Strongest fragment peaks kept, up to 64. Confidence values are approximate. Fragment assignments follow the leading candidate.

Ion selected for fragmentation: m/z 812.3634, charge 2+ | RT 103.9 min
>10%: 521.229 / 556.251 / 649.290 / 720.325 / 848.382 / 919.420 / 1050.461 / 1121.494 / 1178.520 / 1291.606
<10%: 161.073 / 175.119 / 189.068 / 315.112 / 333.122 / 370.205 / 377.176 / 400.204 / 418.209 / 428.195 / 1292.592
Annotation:
y1 +R	175.119
y3 +SD	377.176
y5 +GS	521.229
y6 +Q	649.290
y7 +A	720.325
y8 +Q	848.382
y9 +A	919.420
y10 +M	1050.461
y11 +A	1121.494
y12 +G	1178.520
y13 +L	1291.606
b2 +GM	189.068
b4 +GS	333.122
b4-H2O	315.112
b5-H2O	428.195
b7-H2O	556.251
a2	161.073
Proposed peptides:
1. GMGSLGAMAQAQGSSDR 99%
Formula: C62H106N22O25S2 | Theoretical neutral mass: 1622.7141 Da | Precursor mass error: -1.1 ppm | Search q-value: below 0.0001 | Taxon: Pseudomonas putida | Precursor neutral mass: 1622.712 Da | Order not fixed by the main ion series: G1-M2, G3-S4, G13-S14, S15-D16

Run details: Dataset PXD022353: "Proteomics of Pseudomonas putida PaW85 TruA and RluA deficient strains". This sample is of Pseudomonas putida KT2440 origin. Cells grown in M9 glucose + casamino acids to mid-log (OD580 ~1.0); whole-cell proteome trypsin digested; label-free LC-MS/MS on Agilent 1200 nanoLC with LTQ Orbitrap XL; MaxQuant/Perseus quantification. Peptides were generated by digestion with trypsin. For these measurements the instrument was LTQ Orbitrap XL.